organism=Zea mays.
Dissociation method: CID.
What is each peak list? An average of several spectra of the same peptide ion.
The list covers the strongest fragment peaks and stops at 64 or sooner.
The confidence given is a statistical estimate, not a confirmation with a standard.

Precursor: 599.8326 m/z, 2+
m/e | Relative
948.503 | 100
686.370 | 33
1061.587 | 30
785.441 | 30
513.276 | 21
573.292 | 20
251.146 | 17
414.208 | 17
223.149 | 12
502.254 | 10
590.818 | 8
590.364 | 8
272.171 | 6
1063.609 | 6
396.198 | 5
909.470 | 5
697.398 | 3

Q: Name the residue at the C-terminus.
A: R = arginine.

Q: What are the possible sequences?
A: HLYVIATEPR, 99%

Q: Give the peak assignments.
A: 272.17 is y2 +PR | 502.25 is y4 +TE | 573.29 is y5 +A | 686.37 is y6 +I | 785.44 is y7 +V | 948.50 is y8 +Y | 1061.59 is y9 +L | 251.15 is b2 +HL | 414.21 is b3 +Y | 513.28 is b4 +V | 697.40 is b6 +IA | 396.20 is b3-H2O | 909.47 is b8-H2O | 223.15 is a2 | 590.82 is p-H2O(2+)